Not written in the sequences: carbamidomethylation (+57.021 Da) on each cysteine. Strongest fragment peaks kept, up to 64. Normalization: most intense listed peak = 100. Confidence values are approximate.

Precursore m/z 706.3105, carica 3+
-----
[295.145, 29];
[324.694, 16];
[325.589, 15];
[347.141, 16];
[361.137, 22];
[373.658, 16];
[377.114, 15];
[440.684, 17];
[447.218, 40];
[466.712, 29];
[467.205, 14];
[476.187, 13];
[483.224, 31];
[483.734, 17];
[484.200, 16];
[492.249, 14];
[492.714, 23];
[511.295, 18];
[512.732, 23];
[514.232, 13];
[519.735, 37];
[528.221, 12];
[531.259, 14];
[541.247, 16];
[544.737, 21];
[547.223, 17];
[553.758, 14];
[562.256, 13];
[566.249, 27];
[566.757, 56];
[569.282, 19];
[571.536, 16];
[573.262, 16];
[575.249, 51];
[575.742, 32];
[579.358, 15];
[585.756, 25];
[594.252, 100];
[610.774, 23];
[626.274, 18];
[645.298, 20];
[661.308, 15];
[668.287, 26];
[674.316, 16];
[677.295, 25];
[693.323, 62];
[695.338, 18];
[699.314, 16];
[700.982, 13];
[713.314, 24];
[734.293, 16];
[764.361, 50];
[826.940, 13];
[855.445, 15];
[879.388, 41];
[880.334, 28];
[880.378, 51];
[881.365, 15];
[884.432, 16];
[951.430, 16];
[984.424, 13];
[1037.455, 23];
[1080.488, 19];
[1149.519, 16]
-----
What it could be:
#1 FFEHFGDLSSADAVM(ox)NN(deam)AK [0.45]
#2 FFEHFGDLSSADAVM(ox)N(deam)NAK [0.45]
Localization is not certain.
Observed mass: 2115.910 Da
Fragment ions (best match): y4 = 447.218 | y5 = 594.252 | y6 = 693.323 | y7 = 764.361 | y8 = 879.388 | y10 = 1037.455 | b2 = 295.145 | b7 = 880.378 | b7++ = 440.684 | b9 = 1080.488 | b12++ = 677.295 | y9-H2O++ = 466.712 | y9-NH3++ = 467.205 | b10-H2O = 1149.519 | b10-H2O++ = 575.249 | b11-H2O++ = 610.774 | b12-H2O++ = 668.287 | SSAD internal = 361.137 | M(ox)NN(deam) internal = 377.114

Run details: The analysed material came from Ovis aries. The peptides come from proteins digested with trypsin. MS/MS acquired on timsTOF Pro.